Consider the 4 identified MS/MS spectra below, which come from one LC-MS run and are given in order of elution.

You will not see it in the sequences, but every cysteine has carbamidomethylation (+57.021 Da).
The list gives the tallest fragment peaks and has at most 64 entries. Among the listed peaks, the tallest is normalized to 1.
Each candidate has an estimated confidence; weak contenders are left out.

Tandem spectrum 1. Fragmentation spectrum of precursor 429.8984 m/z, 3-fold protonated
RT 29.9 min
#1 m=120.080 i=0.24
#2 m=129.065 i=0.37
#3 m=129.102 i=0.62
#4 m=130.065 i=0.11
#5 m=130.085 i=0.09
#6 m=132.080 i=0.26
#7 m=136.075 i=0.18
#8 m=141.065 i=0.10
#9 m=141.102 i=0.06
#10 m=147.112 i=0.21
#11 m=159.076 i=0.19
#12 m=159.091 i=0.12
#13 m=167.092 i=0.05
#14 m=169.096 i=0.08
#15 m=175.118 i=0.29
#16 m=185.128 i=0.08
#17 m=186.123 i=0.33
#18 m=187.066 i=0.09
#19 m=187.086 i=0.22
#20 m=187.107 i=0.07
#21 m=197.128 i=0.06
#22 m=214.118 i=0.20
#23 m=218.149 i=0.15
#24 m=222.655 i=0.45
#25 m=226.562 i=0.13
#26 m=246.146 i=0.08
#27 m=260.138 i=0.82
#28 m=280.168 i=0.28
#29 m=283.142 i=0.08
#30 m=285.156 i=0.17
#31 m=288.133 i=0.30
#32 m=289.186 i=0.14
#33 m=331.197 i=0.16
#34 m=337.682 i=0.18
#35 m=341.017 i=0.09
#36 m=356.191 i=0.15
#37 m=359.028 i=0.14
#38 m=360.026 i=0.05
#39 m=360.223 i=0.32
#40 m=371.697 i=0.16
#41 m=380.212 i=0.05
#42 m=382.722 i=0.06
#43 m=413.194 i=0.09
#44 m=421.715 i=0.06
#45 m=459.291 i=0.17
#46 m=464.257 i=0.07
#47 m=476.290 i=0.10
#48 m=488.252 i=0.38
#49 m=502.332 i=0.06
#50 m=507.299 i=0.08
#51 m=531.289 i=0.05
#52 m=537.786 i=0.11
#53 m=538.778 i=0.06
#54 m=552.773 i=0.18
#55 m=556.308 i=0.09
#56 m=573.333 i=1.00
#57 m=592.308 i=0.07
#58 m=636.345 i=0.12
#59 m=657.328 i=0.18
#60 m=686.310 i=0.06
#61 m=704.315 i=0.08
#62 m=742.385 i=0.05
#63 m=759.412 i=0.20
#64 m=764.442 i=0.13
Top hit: NVFYKEFGKR - 0.99
Precursor error: -2.9 ppm; Protein's organism: Fervidobacterium pennivorans
Ions assigned:
#1 m=120.080 i=0.24 [imm. F]
#2 m=129.065 i=0.37 [unknown]
#3 m=129.102 i=0.62 [unknown]
#4 m=130.065 i=0.11 [unknown]
#5 m=130.085 i=0.09 [unknown]
#6 m=132.080 i=0.26 [unknown]
#7 m=136.075 i=0.18 [imm. Y]
#8 m=141.065 i=0.10 [unknown]
#9 m=141.102 i=0.06 [unknown]
#10 m=147.112 i=0.21 [unknown]
#11 m=159.076 i=0.19 [unknown]
#12 m=159.091 i=0.12 [unknown]
#13 m=167.092 i=0.05 [unknown]
#14 m=169.096 i=0.08 [unknown]
#15 m=175.118 i=0.29 [y(1)+]
#16 m=185.128 i=0.08 [unknown]
#17 m=186.123 i=0.33 [a(2)+]
#18 m=187.066 i=0.09 [unknown]
#19 m=187.086 i=0.22 [unknown]
#20 m=187.107 i=0.07 [unknown]
#21 m=197.128 i=0.06 [unknown]
#22 m=214.118 i=0.20 [b(2)+]
#23 m=218.149 i=0.15 [unknown]
#24 m=222.655 i=0.45 [unknown]
#25 m=226.562 i=0.13 [unknown]
#26 m=246.146 i=0.08 [unknown]
#27 m=260.138 i=0.82 [unknown]
#28 m=280.168 i=0.28 [unknown]
#29 m=283.142 i=0.08 [unknown]
#30 m=285.156 i=0.17 [unknown]
#31 m=288.133 i=0.30 [unknown]
#32 m=289.186 i=0.14 [unknown]
#33 m=331.197 i=0.16 [unknown]
#34 m=337.682 i=0.18 [unknown]
#35 m=341.017 i=0.09 [unknown]
#36 m=356.191 i=0.15 [unknown]
#37 m=359.028 i=0.14 [unknown]
#38 m=360.026 i=0.05 [unknown]
#39 m=360.223 i=0.32 [unknown]
#40 m=371.697 i=0.16 [unknown]
#41 m=380.212 i=0.05 [unknown]
#42 m=382.722 i=0.06 [y(6)++]
#43 m=413.194 i=0.09 [unknown]
#44 m=421.715 i=0.06 [unknown]
#45 m=459.291 i=0.17 [unknown]
#46 m=464.257 i=0.07 [y(7)++]
#47 m=476.290 i=0.10 [unknown]
#48 m=488.252 i=0.38 [unknown]
#49 m=502.332 i=0.06 [unknown]
#50 m=507.299 i=0.08 [y(4)+]
#51 m=531.289 i=0.05 [unknown]
#52 m=537.786 i=0.11 [y(8)++]
#53 m=538.778 i=0.06 [unknown]
#54 m=552.773 i=0.18 [unknown]
#55 m=556.308 i=0.09 [unknown]
#56 m=573.333 i=1.00 [unknown]
#57 m=592.308 i=0.07 [unknown]
#58 m=636.345 i=0.12 [y(5)+]
#59 m=657.328 i=0.18 [unknown]
#60 m=686.310 i=0.06 [unknown]
#61 m=704.315 i=0.08 [unknown]
#62 m=742.385 i=0.05 [unknown]
#63 m=759.412 i=0.20 [unknown]
#64 m=764.442 i=0.13 [y(6)+]
Probable second peptide in the scan: TWNVAAAK, charge 2, m/z 430.73; its peaks: y(1)+ 147.112, y(2)+ 218.149, b(2)+ 288.133, y(3)+ 289.186, y(4)+ 360.223, y(5)+ 459.291, y(6)+ 573.333, y(7)+ 759.412

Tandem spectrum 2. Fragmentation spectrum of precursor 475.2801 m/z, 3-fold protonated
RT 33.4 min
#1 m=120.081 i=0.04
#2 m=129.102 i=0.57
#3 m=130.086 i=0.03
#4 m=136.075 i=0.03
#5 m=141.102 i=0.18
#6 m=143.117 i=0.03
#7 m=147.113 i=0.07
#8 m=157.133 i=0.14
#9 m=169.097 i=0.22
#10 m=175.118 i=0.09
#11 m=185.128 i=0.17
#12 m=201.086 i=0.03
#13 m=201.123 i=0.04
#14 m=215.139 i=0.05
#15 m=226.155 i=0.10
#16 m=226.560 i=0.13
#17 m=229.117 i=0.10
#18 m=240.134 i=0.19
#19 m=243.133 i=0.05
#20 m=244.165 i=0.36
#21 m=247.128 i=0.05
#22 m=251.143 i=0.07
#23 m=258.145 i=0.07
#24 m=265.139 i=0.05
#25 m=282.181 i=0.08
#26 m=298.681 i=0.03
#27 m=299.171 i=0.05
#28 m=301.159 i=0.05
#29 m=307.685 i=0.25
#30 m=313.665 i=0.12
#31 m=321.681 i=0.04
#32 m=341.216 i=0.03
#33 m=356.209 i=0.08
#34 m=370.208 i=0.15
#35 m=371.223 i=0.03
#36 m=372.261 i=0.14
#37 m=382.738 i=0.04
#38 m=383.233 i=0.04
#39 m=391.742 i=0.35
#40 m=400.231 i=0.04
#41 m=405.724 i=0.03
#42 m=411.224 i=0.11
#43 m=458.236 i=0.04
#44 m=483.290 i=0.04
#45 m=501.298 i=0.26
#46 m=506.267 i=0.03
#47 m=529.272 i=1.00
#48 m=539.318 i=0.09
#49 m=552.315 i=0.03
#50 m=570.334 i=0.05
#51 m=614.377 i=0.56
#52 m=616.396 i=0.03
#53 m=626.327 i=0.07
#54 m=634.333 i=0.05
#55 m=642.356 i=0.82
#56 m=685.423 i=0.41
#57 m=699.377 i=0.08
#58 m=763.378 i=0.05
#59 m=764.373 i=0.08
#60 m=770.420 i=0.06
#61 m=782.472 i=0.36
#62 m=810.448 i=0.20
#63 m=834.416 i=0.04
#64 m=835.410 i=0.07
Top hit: GSRVELPALEKPK - 0.99
Precursor error: -0.7 ppm; Protein's organism: Fervidobacterium pennivorans
Ions assigned:
#1 m=120.081 i=0.04 [unknown]
#2 m=129.102 i=0.57 [y(1)-H2O+]
#3 m=130.086 i=0.03 [y(1)-NH3+]
#4 m=136.075 i=0.03 [unknown]
#5 m=141.102 i=0.18 [int PA-CO]
#6 m=143.117 i=0.03 [unknown]
#7 m=147.113 i=0.07 [y(1)+]
#8 m=157.133 i=0.14 [int AL-CO]
#9 m=169.097 i=0.22 [int PA]
#10 m=175.118 i=0.09 [unknown]
#11 m=185.128 i=0.17 [int AL]
#12 m=201.086 i=0.03 [unknown]
#13 m=201.123 i=0.04 [int VE-CO]
#14 m=215.139 i=0.05 [int EL-CO]
#15 m=226.155 i=0.10 [y(2)-H2O+]
#16 m=226.560 i=0.13 [unknown]
#17 m=229.117 i=0.10 [int VE]
#18 m=240.134 i=0.19 [int EK-H2O]
#19 m=243.133 i=0.05 [int EL]
#20 m=244.165 i=0.36 [y(2)+]
#21 m=247.128 i=0.05 [unknown]
#22 m=251.143 i=0.07 [unknown]
#23 m=258.145 i=0.07 [int EK]
#24 m=265.139 i=0.05 [b(5)++]
#25 m=282.181 i=0.08 [int LPA]
#26 m=298.681 i=0.03 [unknown]
#27 m=299.171 i=0.05 [unknown]
#28 m=301.159 i=0.05 [b(3)+]
#29 m=307.685 i=0.25 [unknown]
#30 m=313.665 i=0.12 [unknown]
#31 m=321.681 i=0.04 [b(6)++]
#32 m=341.216 i=0.03 [unknown]
#33 m=356.209 i=0.08 [unknown]
#34 m=370.208 i=0.15 [b(7)++]
#35 m=371.223 i=0.03 [unknown]
#36 m=372.261 i=0.14 [y(3)+]
#37 m=382.738 i=0.04 [y(7)-H2O++]
#38 m=383.233 i=0.04 [y(7)-NH3++]
#39 m=391.742 i=0.35 [y(7)++]
#40 m=400.231 i=0.04 [b(4)+]
#41 m=405.724 i=0.03 [b(8)++]
#42 m=411.224 i=0.11 [int ELPA]
#43 m=458.236 i=0.04 [unknown]
#44 m=483.290 i=0.04 [y(4)-H2O+]
#45 m=501.298 i=0.26 [y(4)+]
#46 m=506.267 i=0.03 [unknown]
#47 m=529.272 i=1.00 [b(5)+]
#48 m=539.318 i=0.09 [int PALEK]
#49 m=552.315 i=0.03 [unknown]
#50 m=570.334 i=0.05 [unknown]
#51 m=614.377 i=0.56 [y(5)+]
#52 m=616.396 i=0.03 [unknown]
#53 m=626.327 i=0.07 [unknown]
#54 m=634.333 i=0.05 [unknown]
#55 m=642.356 i=0.82 [b(6)+]
#56 m=685.423 i=0.41 [y(6)+]
#57 m=699.377 i=0.08 [unknown]
#58 m=763.378 i=0.05 [unknown]
#59 m=764.373 i=0.08 [unknown]
#60 m=770.420 i=0.06 [unknown]
#61 m=782.472 i=0.36 [y(7)+]
#62 m=810.448 i=0.20 [b(8)+]
#63 m=834.416 i=0.04 [unknown]
#64 m=835.410 i=0.07 [unknown]

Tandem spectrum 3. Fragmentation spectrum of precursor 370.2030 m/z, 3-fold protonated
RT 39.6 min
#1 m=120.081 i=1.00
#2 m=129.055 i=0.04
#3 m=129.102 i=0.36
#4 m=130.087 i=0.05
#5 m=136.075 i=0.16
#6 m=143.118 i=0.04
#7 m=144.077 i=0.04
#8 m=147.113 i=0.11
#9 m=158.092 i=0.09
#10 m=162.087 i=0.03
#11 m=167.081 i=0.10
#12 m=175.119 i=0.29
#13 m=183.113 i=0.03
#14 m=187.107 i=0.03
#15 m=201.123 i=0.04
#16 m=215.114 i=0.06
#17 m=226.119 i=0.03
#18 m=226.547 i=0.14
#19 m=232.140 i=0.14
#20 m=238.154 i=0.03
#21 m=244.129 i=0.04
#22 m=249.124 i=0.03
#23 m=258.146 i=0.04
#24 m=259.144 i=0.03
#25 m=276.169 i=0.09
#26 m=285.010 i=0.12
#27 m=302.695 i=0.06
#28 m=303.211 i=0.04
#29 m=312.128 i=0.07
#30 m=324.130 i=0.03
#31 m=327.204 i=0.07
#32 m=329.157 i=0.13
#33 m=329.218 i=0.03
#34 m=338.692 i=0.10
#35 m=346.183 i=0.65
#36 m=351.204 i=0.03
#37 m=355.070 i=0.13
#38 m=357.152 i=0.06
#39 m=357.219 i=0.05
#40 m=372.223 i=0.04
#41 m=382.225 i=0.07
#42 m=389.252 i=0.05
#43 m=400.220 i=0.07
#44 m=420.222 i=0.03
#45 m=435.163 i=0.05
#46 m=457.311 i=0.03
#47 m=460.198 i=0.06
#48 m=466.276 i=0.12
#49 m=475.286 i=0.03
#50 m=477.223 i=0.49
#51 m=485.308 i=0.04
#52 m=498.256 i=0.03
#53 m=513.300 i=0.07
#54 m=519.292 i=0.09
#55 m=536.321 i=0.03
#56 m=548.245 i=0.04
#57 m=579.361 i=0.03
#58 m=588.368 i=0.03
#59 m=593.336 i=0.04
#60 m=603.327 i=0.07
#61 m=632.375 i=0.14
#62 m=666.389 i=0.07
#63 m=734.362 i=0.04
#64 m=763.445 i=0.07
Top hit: FKVSGLMNGR - 0.98
Precursor error: +1.1 ppm; Protein's organism: Fervidobacterium pennivorans
Ions assigned:
#1 m=120.081 i=1.00 [imm. F]
#2 m=129.055 i=0.04 [unknown]
#3 m=129.102 i=0.36 [unknown]
#4 m=130.087 i=0.05 [unknown]
#5 m=136.075 i=0.16 [unknown]
#6 m=143.118 i=0.04 [unknown]
#7 m=144.077 i=0.04 [unknown]
#8 m=147.113 i=0.11 [unknown]
#9 m=158.092 i=0.09 [y(1)-NH3+]
#10 m=162.087 i=0.03 [unknown]
#11 m=167.081 i=0.10 [unknown]
#12 m=175.119 i=0.29 [y(1)+]
#13 m=183.113 i=0.03 [unknown]
#14 m=187.107 i=0.03 [int VS]
#15 m=201.123 i=0.04 [unknown]
#16 m=215.114 i=0.06 [y(2)-NH3+]
#17 m=226.119 i=0.03 [int VSG-H2O]
#18 m=226.547 i=0.14 [unknown]
#19 m=232.140 i=0.14 [y(2)+]
#20 m=238.154 i=0.03 [unknown]
#21 m=244.129 i=0.04 [int VSG]
#22 m=249.124 i=0.03 [unknown]
#23 m=258.146 i=0.04 [int SGL]
#24 m=259.144 i=0.03 [b(2)-NH3+]
#25 m=276.169 i=0.09 [b(2)+]
#26 m=285.010 i=0.12 [unknown]
#27 m=302.695 i=0.06 [unknown]
#28 m=303.211 i=0.04 [unknown]
#29 m=312.128 i=0.07 [unknown]
#30 m=324.130 i=0.03 [unknown]
#31 m=327.204 i=0.07 [unknown]
#32 m=329.157 i=0.13 [y(3)-NH3+]
#33 m=329.218 i=0.03 [unknown]
#34 m=338.692 i=0.10 [unknown]
#35 m=346.183 i=0.65 [y(3)+]
#36 m=351.204 i=0.03 [unknown]
#37 m=355.070 i=0.13 [unknown]
#38 m=357.152 i=0.06 [unknown]
#39 m=357.219 i=0.05 [unknown]
#40 m=372.223 i=0.04 [int KVSG]
#41 m=382.225 i=0.07 [unknown]
#42 m=389.252 i=0.05 [unknown]
#43 m=400.220 i=0.07 [unknown]
#44 m=420.222 i=0.03 [unknown]
#45 m=435.163 i=0.05 [unknown]
#46 m=457.311 i=0.03 [unknown]
#47 m=460.198 i=0.06 [y(4)-NH3+]
#48 m=466.276 i=0.12 [unknown]
#49 m=475.286 i=0.03 [unknown]
#50 m=477.223 i=0.49 [y(4)+]
#51 m=485.308 i=0.04 [unknown]
#52 m=498.256 i=0.03 [unknown]
#53 m=513.300 i=0.07 [unknown]
#54 m=519.292 i=0.09 [b(5)+]
#55 m=536.321 i=0.03 [unknown]
#56 m=548.245 i=0.04 [unknown]
#57 m=579.361 i=0.03 [unknown]
#58 m=588.368 i=0.03 [unknown]
#59 m=593.336 i=0.04 [unknown]
#60 m=603.327 i=0.07 [unknown]
#61 m=632.375 i=0.14 [b(6)+]
#62 m=666.389 i=0.07 [unknown]
#63 m=734.362 i=0.04 [y(7)+]
#64 m=763.445 i=0.07 [unknown]

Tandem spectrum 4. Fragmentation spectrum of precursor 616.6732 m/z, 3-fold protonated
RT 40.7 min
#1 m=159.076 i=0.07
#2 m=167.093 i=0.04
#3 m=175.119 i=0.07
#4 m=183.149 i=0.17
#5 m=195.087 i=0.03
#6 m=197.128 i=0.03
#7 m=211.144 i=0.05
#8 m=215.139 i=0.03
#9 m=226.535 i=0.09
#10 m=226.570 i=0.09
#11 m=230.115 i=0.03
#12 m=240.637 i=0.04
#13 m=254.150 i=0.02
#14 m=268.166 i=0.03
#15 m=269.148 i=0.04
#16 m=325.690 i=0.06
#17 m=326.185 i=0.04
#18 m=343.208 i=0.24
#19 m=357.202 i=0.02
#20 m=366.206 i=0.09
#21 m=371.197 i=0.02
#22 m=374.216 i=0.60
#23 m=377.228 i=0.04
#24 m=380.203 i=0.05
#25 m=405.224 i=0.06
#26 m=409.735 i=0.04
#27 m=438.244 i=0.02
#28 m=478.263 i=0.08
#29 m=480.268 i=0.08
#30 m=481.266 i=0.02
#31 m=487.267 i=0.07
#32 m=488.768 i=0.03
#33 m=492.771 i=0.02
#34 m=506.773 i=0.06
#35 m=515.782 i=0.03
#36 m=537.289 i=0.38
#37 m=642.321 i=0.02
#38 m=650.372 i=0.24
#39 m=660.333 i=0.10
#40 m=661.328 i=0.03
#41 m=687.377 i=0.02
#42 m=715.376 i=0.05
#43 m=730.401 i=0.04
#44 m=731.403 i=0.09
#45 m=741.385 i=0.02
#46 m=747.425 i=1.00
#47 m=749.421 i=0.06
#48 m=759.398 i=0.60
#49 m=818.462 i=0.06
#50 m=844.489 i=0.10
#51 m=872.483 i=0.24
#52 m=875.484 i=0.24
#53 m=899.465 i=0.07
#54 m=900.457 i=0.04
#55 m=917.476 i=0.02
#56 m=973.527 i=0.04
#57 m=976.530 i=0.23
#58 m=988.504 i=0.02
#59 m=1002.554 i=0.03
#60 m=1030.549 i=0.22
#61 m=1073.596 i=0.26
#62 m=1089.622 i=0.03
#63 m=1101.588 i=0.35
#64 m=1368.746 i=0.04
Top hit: SSIRDTVITGAPLGHPAR - 0.99
Precursor error: -1.9 ppm; Protein's organism: Fervidobacterium pennivorans
Ions assigned:
#1 m=159.076 i=0.07 [int TG]
#2 m=167.093 i=0.04 [int GH-CO]
#3 m=175.119 i=0.07 [y(1)+]
#4 m=183.149 i=0.17 [int PL-CO]
#5 m=195.087 i=0.03 [int GH]
#6 m=197.128 i=0.03 [int IT-H2O]
#7 m=211.144 i=0.05 [int PL]
#8 m=215.139 i=0.03 [int IT]
#9 m=226.535 i=0.09 [unknown]
#10 m=226.570 i=0.09 [unknown]
#11 m=230.115 i=0.03 [int TGA]
#12 m=240.637 i=0.04 [y(4)++]
#13 m=254.150 i=0.02 [unknown]
#14 m=268.166 i=0.03 [int PLG]
#15 m=269.148 i=0.04 [y(5)++]
#16 m=325.690 i=0.06 [y(6)++]
#17 m=326.185 i=0.04 [y(3)-NH3+]
#18 m=343.208 i=0.24 [y(3)+]
#19 m=357.202 i=0.02 [unknown]
#20 m=366.206 i=0.09 [unknown]
#21 m=371.197 i=0.02 [b(7)-H2O++]
#22 m=374.216 i=0.60 [y(7)++]
#23 m=377.228 i=0.04 [unknown]
#24 m=380.203 i=0.05 [b(7)++]
#25 m=405.224 i=0.06 [int PLGH]
#26 m=409.735 i=0.04 [y(8)++]
#27 m=438.244 i=0.02 [y(9)++]
#28 m=478.263 i=0.08 [b(9)-H2O++]
#29 m=480.268 i=0.08 [y(4)+]
#30 m=481.266 i=0.02 [unknown]
#31 m=487.267 i=0.07 [b(9)++]
#32 m=488.768 i=0.03 [y(10)++]
#33 m=492.771 i=0.02 [unknown]
#34 m=506.773 i=0.06 [b(10)-H2O++]
#35 m=515.782 i=0.03 [b(10)++]
#36 m=537.289 i=0.38 [y(5)+]
#37 m=642.321 i=0.02 [b(6)-H2O+]
#38 m=650.372 i=0.24 [y(6)+]
#39 m=660.333 i=0.10 [b(6)+]
#40 m=661.328 i=0.03 [unknown]
#41 m=687.377 i=0.02 [unknown]
#42 m=715.376 i=0.05 [unknown]
#43 m=730.401 i=0.04 [y(7)-NH3+]
#44 m=731.403 i=0.09 [a(7)+]
#45 m=741.385 i=0.02 [b(7)-H2O+]
#46 m=747.425 i=1.00 [y(7)+]
#47 m=749.421 i=0.06 [unknown]
#48 m=759.398 i=0.60 [b(7)+]
#49 m=818.462 i=0.06 [y(8)+]
#50 m=844.489 i=0.10 [a(8)+]
#51 m=872.483 i=0.24 [b(8)+]
#52 m=875.484 i=0.24 [y(9)+]
#53 m=899.465 i=0.07 [unknown]
#54 m=900.457 i=0.04 [unknown]
#55 m=917.476 i=0.02 [unknown]
#56 m=973.527 i=0.04 [b(9)+]
#57 m=976.530 i=0.23 [y(10)+]
#58 m=988.504 i=0.02 [unknown]
#59 m=1002.554 i=0.03 [a(10)+]
#60 m=1030.549 i=0.22 [b(10)+]
#61 m=1073.596 i=0.26 [a(11)+]
#62 m=1089.622 i=0.03 [y(11)+]
#63 m=1101.588 i=0.35 [b(11)+]
#64 m=1368.746 i=0.04 [b(14)+]

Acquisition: The analysed material came from Fervidobacterium pennivorans DSM 9078. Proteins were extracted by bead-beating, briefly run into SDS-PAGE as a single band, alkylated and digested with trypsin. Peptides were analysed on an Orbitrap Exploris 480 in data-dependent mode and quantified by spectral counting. Sample details: strain: DSM 9078; genome: CP003260. The enzyme used for digestion was trypsin. Acquisition was done on Orbitrap Exploris 480.